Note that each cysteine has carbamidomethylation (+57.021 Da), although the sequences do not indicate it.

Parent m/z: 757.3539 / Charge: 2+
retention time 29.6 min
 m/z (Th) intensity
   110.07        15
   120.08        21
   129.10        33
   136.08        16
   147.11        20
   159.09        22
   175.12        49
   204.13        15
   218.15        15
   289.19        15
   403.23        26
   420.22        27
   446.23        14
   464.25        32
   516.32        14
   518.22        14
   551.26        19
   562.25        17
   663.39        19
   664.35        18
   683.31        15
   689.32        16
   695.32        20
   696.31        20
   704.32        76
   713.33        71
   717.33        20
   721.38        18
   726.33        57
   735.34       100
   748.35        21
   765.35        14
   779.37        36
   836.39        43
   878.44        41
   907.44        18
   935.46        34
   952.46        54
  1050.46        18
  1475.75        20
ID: unknown
Neutral mass: 1512.693 Da

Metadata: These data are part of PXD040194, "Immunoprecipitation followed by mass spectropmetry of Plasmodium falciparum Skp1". This sample is of Plasmodium falciparum 3D7 origin. The digesting enzyme was trypsin. Data were collected with HCD fragmentation on Q Exactive HF.